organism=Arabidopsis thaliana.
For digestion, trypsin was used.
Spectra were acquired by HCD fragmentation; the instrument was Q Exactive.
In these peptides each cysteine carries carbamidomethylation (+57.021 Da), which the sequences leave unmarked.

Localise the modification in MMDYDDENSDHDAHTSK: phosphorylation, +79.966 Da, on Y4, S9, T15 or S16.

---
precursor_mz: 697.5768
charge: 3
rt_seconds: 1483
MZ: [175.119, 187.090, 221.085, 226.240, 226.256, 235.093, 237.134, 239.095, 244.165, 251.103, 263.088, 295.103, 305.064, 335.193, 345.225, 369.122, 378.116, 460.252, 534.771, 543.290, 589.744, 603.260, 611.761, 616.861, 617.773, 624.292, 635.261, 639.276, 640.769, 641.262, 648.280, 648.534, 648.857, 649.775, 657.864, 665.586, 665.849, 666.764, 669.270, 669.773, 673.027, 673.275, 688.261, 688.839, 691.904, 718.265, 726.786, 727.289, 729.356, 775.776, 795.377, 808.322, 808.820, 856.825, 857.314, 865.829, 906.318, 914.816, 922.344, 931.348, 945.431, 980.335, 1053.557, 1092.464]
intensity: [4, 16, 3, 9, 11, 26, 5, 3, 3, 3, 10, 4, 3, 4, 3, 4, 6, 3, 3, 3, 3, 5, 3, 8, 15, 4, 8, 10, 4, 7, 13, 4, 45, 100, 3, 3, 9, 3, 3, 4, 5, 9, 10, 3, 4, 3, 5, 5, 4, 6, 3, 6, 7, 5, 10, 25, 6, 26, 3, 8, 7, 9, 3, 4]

Localized to S9: MMDYDDENS(+79.97)DHDAHTSK. The ions y12^2 at 718.265 and y13^2 at 775.776 fit S9 and not Y4. Looking at y3 at 335.193, y5 at 543.290 and y7 at 795.377, the match is with S9, not with T15. Fits S9, not S16: y3 at 335.193, y5 at 543.290 and y7 at 795.377.

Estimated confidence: 0.99
Fragment assignments: 335.193 -> y3 | 543.290 -> y5 | 795.377 -> y7 | 718.265 -> y12^2 | 775.776 -> y13^2 | 857.314 -> y14^2 | 914.816 -> y15^2 | 980.335 -> y16^2 | 263.088 -> b2 | 378.116 -> b3 | 611.761 -> y11-H3PO4^2 | 669.270 -> y12-H3PO4^2 | 726.786 -> y13-H3PO4^2 | 808.322 -> y14-H3PO4^2 | 865.829 -> y15-H3PO4^2 | 906.318 -> y15-NH3^2 | 931.348 -> y16-H3PO4^2 | 235.093 -> a2 | 691.904 -> precursor-NH3^3 | 669.773 -> y12-H3PO4^2+i | 727.289 -> y13-H3PO4^2+i | 808.820 -> y14-H3PO4^2+i